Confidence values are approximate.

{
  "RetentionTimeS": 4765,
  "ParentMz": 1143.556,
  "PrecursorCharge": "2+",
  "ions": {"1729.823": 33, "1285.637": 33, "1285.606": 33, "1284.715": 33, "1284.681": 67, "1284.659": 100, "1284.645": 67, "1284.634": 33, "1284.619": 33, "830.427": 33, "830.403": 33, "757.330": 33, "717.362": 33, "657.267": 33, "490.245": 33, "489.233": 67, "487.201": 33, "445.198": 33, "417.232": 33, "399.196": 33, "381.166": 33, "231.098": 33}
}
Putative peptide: ETDVLDEAEPEEVLLDENAR
Estimated confidence: 90%
Modifications: none
Molecular formula: C95H152N24O41
Calculated monoisotopic mass: 2285.0547 Da
Intensity explained: 30%
Backbone bonds with an ion: 6 of 19
Source protein: Prolyl endopeptidase (CHLRE_17g697650v5, A0A2K3CNQ9)
Species: Chlamydomonas reinhardtii
Neutral mass: 2285.097 Da
Stretches of unproven order: E1-T2, D3-V4, L5-E9, P10-V13, L15-D16, E17-R20
Annotated peaks:
231.098 b2
445.198 b4
489.233 y4
717.362 y6
830.427 y7
1284.645 y11

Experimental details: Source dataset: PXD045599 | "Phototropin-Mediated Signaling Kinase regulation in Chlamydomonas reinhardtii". The sample was sourced from Chlamydomonas reinhardtii. Enzyme used for proteolysis: trypsin. Data acquired on TripleTOF 5600.